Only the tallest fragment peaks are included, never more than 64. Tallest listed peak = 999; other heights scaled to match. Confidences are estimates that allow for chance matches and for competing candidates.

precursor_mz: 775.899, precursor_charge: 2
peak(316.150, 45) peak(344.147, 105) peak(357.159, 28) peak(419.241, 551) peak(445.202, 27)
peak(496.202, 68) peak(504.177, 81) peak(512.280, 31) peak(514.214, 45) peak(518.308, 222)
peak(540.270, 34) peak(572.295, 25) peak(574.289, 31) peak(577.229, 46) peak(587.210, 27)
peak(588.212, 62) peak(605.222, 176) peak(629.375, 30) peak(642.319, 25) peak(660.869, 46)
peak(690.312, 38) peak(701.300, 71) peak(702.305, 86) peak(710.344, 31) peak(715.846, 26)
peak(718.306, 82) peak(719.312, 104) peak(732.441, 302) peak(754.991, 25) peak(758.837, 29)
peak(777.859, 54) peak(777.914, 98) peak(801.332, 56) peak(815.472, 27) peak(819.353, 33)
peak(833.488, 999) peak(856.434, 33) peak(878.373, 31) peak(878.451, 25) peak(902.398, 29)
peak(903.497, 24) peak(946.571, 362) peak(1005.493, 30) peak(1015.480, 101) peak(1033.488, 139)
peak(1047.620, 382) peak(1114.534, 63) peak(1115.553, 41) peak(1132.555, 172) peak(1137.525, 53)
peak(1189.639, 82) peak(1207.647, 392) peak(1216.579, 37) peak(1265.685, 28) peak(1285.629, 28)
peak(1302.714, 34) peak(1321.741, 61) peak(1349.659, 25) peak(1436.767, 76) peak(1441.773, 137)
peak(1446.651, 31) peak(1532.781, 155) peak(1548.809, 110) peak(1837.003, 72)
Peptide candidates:
1. DDIC[Carbamidomethyl]TITK[hydroxyisobutyryl]VPFR, 0.90
PTMs: carbamidomethylation on C4 and hydroxyisobutyrylation on K8
Elemental formula: C68H111N17O22S
Share of listed intensity explained: 70%
Cleavages seen: 8 of 11
Protein match: Di-N-acetylchitobiase (Ctbs, Q8R242)
Protein positions: 250-261
Protein's organism: Mus musculus
Neutral mass: 1549.783 Da
Order not fixed by the main ion series: P10-R12
Peaks accounted for:
peak(316.150, 45) [a3+] peak(344.147, 105) [b3+] peak(357.159, 28) [?] peak(419.241, 551) [y3+] peak(445.202, 27) [?]
peak(496.202, 68) [?] peak(504.177, 81) [b4+] peak(512.280, 31) [?] peak(514.214, 45) [?] peak(518.308, 222) [y4+]
peak(540.270, 34) [?] peak(572.295, 25) [?] peak(574.289, 31) [?] peak(577.229, 46) [a5+] peak(587.210, 27) [b5-H2O+]
peak(588.212, 62) [?] peak(605.222, 176) [b5+] peak(629.375, 30) [?] peak(642.319, 25) [?] peak(660.869, 46) [y10++]
peak(690.312, 38) [a6+] peak(701.300, 71) [?] peak(702.305, 86) [?] peak(710.344, 31) [?] peak(715.846, 26) [?]
peak(718.306, 82) [b6+] peak(719.312, 104) [?] peak(732.441, 302) [y5+] peak(754.991, 25) [?] peak(758.837, 29) [?]
peak(777.859, 54) [?] peak(777.914, 98) [?] peak(801.332, 56) [?] peak(815.472, 27) [y6-H2O+] peak(819.353, 33) [b7+]
peak(833.488, 999) [y6+] peak(856.434, 33) [?] peak(878.373, 31) [?] peak(878.451, 25) [?] peak(902.398, 29) [?]
peak(903.497, 24) [?] peak(946.571, 362) [y7+] peak(1005.493, 30) [a8+] peak(1015.480, 101) [b8-H2O+] peak(1033.488, 139) [b8+]
peak(1047.620, 382) [y8+] peak(1114.534, 63) [b9-H2O+] peak(1115.553, 41) [?] peak(1132.555, 172) [b9+] peak(1137.525, 53) [?]
peak(1189.639, 82) [y9-H2O+] peak(1207.647, 392) [y9+] peak(1216.579, 37) [?] peak(1265.685, 28) [?] peak(1285.629, 28) [?]
peak(1302.714, 34) [y10-H2O+] peak(1321.741, 61) [?] peak(1349.659, 25) [?] peak(1436.767, 76) [?] peak(1441.773, 137) [?]
peak(1446.651, 31) [?] peak(1532.781, 155) [?] peak(1548.809, 110) [?] peak(1837.003, 72) [?]

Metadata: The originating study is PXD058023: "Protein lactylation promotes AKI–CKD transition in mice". Organism of origin: Mus musculus. Conditions of this sample: material: kidney. enzyme=trypsin. Mass spectrometer: timsTOF Pro. Fragment peaks have been charge-reduced to 1+ wherever their charge could be determined.